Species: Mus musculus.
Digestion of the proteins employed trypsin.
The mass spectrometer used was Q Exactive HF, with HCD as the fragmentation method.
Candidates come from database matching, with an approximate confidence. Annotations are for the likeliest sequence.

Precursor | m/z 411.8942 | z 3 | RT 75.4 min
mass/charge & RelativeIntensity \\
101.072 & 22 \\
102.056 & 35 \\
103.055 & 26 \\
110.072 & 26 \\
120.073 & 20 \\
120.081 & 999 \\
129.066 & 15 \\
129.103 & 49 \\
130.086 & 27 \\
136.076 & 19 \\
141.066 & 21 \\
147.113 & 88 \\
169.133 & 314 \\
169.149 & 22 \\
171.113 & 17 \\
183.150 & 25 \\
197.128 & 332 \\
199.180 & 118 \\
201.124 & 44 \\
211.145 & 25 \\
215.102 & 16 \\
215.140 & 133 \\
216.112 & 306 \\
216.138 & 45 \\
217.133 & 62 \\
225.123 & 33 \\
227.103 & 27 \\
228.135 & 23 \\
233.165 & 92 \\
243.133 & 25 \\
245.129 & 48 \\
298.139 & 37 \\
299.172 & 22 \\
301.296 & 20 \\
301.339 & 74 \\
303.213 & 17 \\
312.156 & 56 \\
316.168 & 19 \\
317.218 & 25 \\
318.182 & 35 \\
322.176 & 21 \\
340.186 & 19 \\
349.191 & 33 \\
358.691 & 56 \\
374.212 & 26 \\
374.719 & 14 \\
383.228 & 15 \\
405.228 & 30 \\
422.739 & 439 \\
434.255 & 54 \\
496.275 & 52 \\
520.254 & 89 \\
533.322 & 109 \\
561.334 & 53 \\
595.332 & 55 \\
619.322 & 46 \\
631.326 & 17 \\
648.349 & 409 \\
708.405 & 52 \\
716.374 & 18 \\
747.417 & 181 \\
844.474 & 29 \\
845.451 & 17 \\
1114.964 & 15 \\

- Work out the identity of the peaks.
  147.113 (y1 +K); 303.213 (y2 +R); 434.255 (y3 +M); 533.322 (y4 +V); 648.349 (y5 +D); 747.417 (y6 +V); 374.212 (y6²⁺); 844.474 (y7 +P); 422.739 (y7²⁺); 496.275 (y8²⁺ +F); 243.133 (b2 +EL); 129.103 (y1-H2O); 130.086 (y1-NH3); 631.326 (y5-NH3); 316.168 (y5-NH3²⁺); 225.123 (b2-H2O); 102.056 (a1); 215.140 (a2); 169.133 (int(PV-CO)); 197.128 (int(PV)); 215.102 (int(VD)); 217.133 (int(FP-CO)); 245.129 (int(FP)); 312.156 (int(PVD)); 120.081 (immonium F)

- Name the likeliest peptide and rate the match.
  - ELFPVDVMRK, 0.99

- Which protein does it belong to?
  Isobutyryl-CoA dehydrogenase, mitochondrial (Acad8, Q9D7B6), residues 69 to 78.